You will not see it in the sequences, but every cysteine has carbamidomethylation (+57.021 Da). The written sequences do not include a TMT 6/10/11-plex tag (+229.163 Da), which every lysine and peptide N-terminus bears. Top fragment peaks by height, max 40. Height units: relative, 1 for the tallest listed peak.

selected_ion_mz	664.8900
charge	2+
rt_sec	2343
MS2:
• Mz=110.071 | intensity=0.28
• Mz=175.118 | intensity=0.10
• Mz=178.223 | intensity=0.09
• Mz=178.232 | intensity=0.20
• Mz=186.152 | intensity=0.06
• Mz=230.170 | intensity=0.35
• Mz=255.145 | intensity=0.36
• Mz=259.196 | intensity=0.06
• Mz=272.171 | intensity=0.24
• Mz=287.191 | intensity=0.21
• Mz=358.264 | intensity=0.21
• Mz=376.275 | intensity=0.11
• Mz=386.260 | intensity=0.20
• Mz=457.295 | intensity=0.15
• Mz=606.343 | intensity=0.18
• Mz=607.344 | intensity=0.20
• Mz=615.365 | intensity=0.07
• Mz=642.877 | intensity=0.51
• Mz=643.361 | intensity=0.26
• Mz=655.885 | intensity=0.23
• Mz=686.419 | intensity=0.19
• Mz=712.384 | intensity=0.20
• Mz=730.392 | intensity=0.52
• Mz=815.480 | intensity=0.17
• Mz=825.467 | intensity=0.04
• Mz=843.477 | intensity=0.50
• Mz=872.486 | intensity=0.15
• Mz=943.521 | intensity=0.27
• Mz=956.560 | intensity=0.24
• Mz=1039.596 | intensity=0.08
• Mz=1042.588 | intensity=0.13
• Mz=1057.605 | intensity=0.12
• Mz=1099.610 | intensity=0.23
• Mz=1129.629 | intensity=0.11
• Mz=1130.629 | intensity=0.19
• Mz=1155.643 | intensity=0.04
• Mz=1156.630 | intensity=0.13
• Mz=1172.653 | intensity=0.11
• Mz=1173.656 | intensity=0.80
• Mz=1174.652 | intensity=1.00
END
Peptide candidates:
1. GVAGESLLTPR	high, 99%
Mods: only the fixed ones
Calculated monoisotopic mass: 1327.7663 Da
Intensity explained: 54%
Species: Rattus norvegicus
Fragment assignments:
| m/z | ion |
|---|---|
| 175.118 | y(1) |
| 272.171 | y(2) |
| 686.419 | y(6) |
| 872.486 | y(8) |
| 943.521 | y(9) |
| 1042.588 | y(10) |
| 287.191 | b(1) |
| 386.260 | b(2) |
| 457.295 | b(3) |
| 643.361 | b(5) |
| 730.392 | b(6) |
| 843.477 | b(7) |
| 956.560 | b(8) |
| 1057.605 | b(9) |
| 255.145 | y(2)-NH3 |
| 712.384 | b(6)-H2O |
| 825.467 | b(7)-H2O |
| 1039.596 | b(9)-H2O |
| 259.196 | a(1) |
| 358.264 | a(2) |
| 615.365 | a(5) |
| 815.480 | a(7) |
| 655.885 | p-H2O²⁺ |
| 230.170 | whole tag |

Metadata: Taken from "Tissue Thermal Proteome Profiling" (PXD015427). The sample analysed here came from Rattus norvegicus. Protein digestion was performed with trypsin. Measured on Q Exactive (HCD).